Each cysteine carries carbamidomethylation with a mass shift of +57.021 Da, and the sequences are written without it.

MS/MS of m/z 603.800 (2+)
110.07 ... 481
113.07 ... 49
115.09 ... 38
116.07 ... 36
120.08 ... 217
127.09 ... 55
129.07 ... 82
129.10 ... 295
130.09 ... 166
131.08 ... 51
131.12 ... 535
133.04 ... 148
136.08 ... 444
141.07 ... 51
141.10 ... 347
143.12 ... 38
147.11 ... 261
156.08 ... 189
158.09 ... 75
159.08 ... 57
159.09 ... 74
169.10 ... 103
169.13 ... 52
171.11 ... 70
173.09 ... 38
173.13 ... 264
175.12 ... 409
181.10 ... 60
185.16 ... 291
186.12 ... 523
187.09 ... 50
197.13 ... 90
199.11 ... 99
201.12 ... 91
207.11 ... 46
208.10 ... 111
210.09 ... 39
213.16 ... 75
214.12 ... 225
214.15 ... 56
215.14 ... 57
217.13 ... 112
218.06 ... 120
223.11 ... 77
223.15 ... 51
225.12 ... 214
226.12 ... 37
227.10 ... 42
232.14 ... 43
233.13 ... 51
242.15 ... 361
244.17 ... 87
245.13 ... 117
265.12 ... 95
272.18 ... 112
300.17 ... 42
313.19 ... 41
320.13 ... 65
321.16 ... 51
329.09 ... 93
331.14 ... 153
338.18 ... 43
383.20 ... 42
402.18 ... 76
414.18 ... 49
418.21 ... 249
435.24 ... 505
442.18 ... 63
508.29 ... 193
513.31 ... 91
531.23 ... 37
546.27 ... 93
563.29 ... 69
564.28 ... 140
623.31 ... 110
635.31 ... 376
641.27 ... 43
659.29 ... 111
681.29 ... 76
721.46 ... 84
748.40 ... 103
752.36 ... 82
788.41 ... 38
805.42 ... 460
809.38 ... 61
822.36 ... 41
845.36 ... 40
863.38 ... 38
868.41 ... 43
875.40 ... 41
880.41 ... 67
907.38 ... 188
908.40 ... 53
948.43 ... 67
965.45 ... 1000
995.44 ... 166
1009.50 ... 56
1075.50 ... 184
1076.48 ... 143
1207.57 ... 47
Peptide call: LQCGLAEPYR (prob. 99%)
Elemental formula: C52H83N15O16S | Calculated monoisotopic mass: 1205.5863 Da | Bond coverage: 8 of 9
Peak annotations:
y1 +R: 175.12
y2 +Y: 338.18
y3 +P: 435.24
y4 +E: 564.28
y5 +A: 635.31
y6 +L: 748.40
y7 +G: 805.42
y8 +C: 965.45
b2 +LQ: 242.15
b3 +C: 402.18
y1-NH3: 158.09
y2-NH3: 321.16
y3-NH3: 418.21
y4-H2O: 546.27
y8-NH3: 948.43
y9-H2O: 1075.50
y9-NH3: 1076.48
b2-NH3: 225.12
b4-NH3: 442.18
a2: 214.15
int CGL: 331.14
C(cam) immonium: 133.04
Y immonium: 136.08

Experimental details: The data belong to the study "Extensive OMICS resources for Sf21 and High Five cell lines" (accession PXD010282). The study covers Spodoptera frugiperda and Trichoplusia ni. Conditions of this sample: strain: Sf21; material: cells; extract: tryptic peptides, high pH reversed-phase prefractionated; method: MaxQuant Andromeda peak list, HCD FTMS. Protease: trypsin. These are deconvoluted peaks, so an ion of higher charge, the precursor included, can appear at its 1+ m/z.